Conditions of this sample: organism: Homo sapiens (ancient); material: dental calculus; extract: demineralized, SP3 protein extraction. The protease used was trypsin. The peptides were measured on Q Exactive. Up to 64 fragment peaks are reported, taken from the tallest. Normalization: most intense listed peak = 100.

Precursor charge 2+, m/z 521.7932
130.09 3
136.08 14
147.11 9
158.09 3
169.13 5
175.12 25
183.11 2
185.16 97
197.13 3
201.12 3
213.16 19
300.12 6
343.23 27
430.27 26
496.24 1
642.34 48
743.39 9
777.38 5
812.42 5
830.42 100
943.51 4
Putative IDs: {"VISTPDSPVK": "99%"}
Modified residues: none | Molecular formula: C46H79N11O16 | Precursor error: +1.2 ppm | Cleavages seen: 7 of 9 | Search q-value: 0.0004 | Residues whose order the peaks leave open: P5-D6, P8-V9
Fragment ions: y1-NH3 = 130.09; y1 = 147.11; internal-PV-CO = 169.13; internal-IS-H2O = 183.11; a2 = 185.16; internal-PV = 197.13; internal-IS = 201.12; b2 = 213.16; internal-PDS = 300.12; y3 = 343.23; y4 = 430.27; internal-PDSPV = 496.24; y6 = 642.34; y7 = 743.39; y8-H2O = 812.42; y8 = 830.42; y9 = 943.51